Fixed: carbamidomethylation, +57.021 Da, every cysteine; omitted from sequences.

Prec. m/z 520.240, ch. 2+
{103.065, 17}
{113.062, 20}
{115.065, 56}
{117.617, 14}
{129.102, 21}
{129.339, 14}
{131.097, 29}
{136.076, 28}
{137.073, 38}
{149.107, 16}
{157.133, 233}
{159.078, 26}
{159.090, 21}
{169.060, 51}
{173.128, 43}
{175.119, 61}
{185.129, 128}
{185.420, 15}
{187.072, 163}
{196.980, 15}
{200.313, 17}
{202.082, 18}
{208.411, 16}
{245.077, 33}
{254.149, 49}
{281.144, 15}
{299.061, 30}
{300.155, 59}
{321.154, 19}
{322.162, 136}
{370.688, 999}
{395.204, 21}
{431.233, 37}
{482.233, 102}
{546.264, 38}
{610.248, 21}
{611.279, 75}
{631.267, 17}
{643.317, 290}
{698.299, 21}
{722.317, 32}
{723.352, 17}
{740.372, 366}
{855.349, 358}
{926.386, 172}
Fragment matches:
m/z 855.35: y(7)
m/z 157.13: a(2)
m/z 926.39: y(8)
m/z 185.13: b(2)
m/z 482.23: y(4)
m/z 611.28: y(5)
m/z 175.12: y(1)
m/z 300.16: b(3)
m/z 722.32: y(6)-H2O
m/z 136.08: imm. Y
m/z 395.20: y(3)
m/z 321.15: y(2)-NH3
Proposed peptide: LADEESGYR [0.99]
Modified residues: none
Monoisotopic mass: 1038.4618 Da
Explained intensity: 32%
Backbone bonds with an ion: 7 of 8
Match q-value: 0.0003
Taxon: Physcomitrium patens
Order not shown by the fragments: G7-Y8
Probably mixed in: EGIPPDQQR (2+, m/z 520.26): b(2) 187.07, y(3) 431.23, y(4) 546.26, y(5) 643.32, y(6) 740.37

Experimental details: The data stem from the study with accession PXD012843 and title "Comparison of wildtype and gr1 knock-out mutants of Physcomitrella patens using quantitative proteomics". The sample material stems from Physcomitrium patens. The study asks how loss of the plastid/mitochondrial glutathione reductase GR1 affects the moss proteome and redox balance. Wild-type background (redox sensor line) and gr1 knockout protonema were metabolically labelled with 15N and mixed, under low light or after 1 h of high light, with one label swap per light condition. Peptides were generated by digestion with trypsin. Which instrument and fragmentation? Q Exactive and HCD.